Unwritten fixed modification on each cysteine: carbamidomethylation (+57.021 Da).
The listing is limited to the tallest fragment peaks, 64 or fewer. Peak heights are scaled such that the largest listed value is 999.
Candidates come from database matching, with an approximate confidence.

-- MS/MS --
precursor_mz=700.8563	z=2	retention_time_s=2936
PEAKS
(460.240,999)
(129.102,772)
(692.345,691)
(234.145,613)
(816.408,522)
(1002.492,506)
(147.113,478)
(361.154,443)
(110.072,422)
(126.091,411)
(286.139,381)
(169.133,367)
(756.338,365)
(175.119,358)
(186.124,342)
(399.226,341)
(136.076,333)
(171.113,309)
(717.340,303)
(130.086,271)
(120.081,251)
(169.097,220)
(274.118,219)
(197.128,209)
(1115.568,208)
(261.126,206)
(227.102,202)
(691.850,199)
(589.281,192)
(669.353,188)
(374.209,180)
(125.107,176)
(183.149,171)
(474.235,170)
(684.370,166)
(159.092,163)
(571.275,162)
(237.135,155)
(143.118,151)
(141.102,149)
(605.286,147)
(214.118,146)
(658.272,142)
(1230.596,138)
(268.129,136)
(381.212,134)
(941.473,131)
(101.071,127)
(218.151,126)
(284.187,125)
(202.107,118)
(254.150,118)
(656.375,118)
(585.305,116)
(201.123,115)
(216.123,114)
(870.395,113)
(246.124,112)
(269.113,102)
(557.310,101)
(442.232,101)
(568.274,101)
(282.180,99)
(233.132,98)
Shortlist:
1) [Acetyl]-KDIWVQEPESK (high)
Molecular formula: C63H97N15O21
Precursor error: -0.2 ppm
Explained intensity: 56%
Cleavages seen: 9 of 10
Order taken from the database: P8-E9
Peak labels: y4 at 460.240; y1-H2O at 129.102; precursor-NH3²⁺ at 692.345; y2 at 234.145; y7 at 816.408; y8 at 1002.492; y1 at 147.113; b2 at 286.139; b3 at 399.226; b1 at 171.113; y6 at 717.340; y1-NH3 at 130.086; y9 at 1115.568; int(EP) at 227.102; precursor-H2O²⁺ at 691.850; y5 at 589.281; b5 at 684.370; immonium W at 159.092; y5-H2O at 571.275; a1 at 143.118; y10 at 1230.596; b2-H2O at 268.129; b3-H2O at 381.212; b7 at 941.473; immonium Q at 101.071; a5 at 656.375; b4 at 585.305; b2-NH3 at 269.113; a4 at 557.310; y4-H2O at 442.232; b4-NH3 at 568.274

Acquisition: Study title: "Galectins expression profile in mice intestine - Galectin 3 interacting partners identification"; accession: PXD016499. The biological material was derived from Mus musculus. Jejunum enterocyte lysates (Triton X-100/NP40); lactose-agarose pull-down with on-bead trypsin/LysC digestion, or Gal3-His Ni-NTA pull-down, SDS-PAGE band, in-gel digestion, StageTip desalting; nanoLC-MS/MS on Q Exactive HF-X or Orbitrap Fusion. Sample details: strain: C57BL/6; material: jejunum enterocytes. The protease here was trypsin. Acquired with HCD fragmentation.